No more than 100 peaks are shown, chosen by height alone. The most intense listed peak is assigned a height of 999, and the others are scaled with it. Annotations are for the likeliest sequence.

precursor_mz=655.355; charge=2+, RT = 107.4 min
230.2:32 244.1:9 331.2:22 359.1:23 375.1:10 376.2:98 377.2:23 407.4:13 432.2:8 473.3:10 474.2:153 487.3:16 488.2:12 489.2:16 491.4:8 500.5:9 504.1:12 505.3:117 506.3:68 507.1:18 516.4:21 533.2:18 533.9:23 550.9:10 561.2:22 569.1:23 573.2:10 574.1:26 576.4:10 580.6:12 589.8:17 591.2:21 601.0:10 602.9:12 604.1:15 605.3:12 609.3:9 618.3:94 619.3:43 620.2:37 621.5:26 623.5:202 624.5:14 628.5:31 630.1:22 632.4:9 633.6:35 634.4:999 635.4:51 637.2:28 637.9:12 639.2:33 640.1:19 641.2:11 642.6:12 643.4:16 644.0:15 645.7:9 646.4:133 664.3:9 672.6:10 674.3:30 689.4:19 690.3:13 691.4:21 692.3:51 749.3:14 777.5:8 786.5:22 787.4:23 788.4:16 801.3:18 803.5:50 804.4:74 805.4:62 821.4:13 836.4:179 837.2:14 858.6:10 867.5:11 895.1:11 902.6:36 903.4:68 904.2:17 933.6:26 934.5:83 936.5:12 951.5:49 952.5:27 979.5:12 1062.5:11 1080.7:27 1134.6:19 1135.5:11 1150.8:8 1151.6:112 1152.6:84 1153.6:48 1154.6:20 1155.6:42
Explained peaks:
- 331.2: a1
- 376.2: y1
- 377.2: y1 13C
- 474.2: b2
- 505.3: y2
- 561.2: b3
- 618.3: y3
- 619.3: y3 13C
- 646.4: precursor-H2O 2+
- 674.3: b4-H2O
- 692.3: b4
- 787.4: b5-H2O
- 805.4: b5
- 836.4: y5
- 837.2: y5 13C
- 934.5: b6 or y6-NH3
- 951.5: y6
- 952.5: y6 13C
Suggested sequence: [TMT6plex]-EDSMIEK[TMT6plex] (prob. 0.95)
Formula: C50[13C]8H98N10[15N]2O19S
Matched intensity: 29%
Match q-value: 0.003
Neutral mass: 1308.695 Da

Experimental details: This sample is of Rattus norvegicus origin. Sample details: strain: Han Wistar (RjHan:WI); time: 12 weeks on diet; diet: CDAA and CSAA animals mixed in one TMT plex. Protein digestion was performed with trypsin. Instrument and fragmentation method: Orbitrap Fusion Lumos, CID. MS2 resolution: low (0.5 m/z tolerance).